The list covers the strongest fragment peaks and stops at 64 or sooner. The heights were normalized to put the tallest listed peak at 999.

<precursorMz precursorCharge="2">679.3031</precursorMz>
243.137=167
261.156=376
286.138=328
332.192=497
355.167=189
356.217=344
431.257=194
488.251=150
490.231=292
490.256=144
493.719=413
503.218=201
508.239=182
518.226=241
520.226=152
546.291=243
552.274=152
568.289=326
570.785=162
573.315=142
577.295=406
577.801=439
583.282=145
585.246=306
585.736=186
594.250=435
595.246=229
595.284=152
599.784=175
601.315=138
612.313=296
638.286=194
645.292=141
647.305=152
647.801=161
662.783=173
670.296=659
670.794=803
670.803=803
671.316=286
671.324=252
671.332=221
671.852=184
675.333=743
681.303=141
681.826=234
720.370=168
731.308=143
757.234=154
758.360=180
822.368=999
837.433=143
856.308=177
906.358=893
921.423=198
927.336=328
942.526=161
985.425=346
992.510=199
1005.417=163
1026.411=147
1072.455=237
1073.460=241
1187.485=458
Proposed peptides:
1. GLDSYM[+15.9949]EDVANK	confident, 99%
PTMs: oxidation on M6 | Calculated monoisotopic mass: 1356.5867 Da | Bonds covered: 9 of 11 | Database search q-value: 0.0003 | Measured neutral mass: 1356.592 Da
Ions assigned:
261.16 y2
286.14 b3
332.19 y3
355.17 b4-H2O
431.26 y4
518.23 b5-H2O
546.29 y5
585.25 y10-H2O++
585.74 y10-NH3++
594.25 y10++
670.30 precursor-H2O++
670.79 precursor-NH3++
670.80 precursor-H2O++ isotope
675.33 y6
822.37 y7
921.42 y8-CH4SO
927.34 b8
985.43 y8
1026.41 b9
1072.46 y9
1073.46 y9 isotope
1187.49 y10

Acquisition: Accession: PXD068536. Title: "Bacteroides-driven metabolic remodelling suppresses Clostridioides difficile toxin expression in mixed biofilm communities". Organism of origin: Phocaeicola dorei CL02T00C15. The study asks how Bacteroides species change Clostridioides difficile toxin expression in mixed biofilms. Proteomics compares Phocaeicola (Bacteroides) dorei biofilms grown alone with biofilms co-cultured with C. difficile, three biological replicates each. Conditions of this sample: strain: CL02T00C15; medium: SAB+ broth. Enzyme used for proteolysis: trypsin. Acquisition instrument: timsTOF Pro.